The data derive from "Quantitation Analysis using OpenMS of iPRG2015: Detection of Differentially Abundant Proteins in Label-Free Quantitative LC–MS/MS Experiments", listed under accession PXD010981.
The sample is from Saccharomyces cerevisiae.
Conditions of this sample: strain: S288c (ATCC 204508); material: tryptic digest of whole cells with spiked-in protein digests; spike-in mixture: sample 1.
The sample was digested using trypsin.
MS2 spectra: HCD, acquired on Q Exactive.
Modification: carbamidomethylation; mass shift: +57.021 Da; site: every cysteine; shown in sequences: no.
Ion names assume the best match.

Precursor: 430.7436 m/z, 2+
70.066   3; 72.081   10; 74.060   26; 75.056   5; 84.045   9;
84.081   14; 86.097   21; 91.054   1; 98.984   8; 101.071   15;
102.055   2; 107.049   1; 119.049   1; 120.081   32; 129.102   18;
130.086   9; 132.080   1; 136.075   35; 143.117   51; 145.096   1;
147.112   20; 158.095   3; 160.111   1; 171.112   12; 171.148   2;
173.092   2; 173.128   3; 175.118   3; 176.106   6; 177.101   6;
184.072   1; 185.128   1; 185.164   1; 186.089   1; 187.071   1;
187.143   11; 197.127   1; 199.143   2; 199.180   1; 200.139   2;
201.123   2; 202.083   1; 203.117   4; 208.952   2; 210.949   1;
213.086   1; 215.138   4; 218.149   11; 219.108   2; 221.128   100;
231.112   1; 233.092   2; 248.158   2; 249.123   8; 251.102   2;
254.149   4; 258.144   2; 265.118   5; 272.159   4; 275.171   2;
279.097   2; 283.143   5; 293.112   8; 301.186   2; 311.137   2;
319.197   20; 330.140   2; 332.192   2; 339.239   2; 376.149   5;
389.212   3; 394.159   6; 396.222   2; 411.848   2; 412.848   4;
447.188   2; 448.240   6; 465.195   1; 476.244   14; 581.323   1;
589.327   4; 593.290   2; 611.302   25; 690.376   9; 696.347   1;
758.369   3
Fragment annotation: y1 +K 147.112, y2 +Q 275.171, y3 +G 332.192, y4 +G 389.212, y5 +S 476.244, y6 +L 589.327, y7 +T 690.376, b2 +GI 171.112, b3 +T 272.159, y1-H2O 129.102, y1-NH3 130.086, y2-NH3 258.144, b3-H2O 254.149, a2 143.117, int. SGG-H2O 184.072, int. SGG 202.083, int. SGGQ 330.140, Imm-T 74.060, Imm-Q-NH3 84.045, Imm-K-NH3 84.081, Imm-L/I 86.097, Imm-Q 101.071
Plausible peptides:
* GITLSGGQK (99%)
PTMs: none | Chemical formula: C36H65N11O13 | Matched intensity: 38% | Bond coverage: 7 of 8 | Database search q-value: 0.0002 | Observed mass: 859.473 Da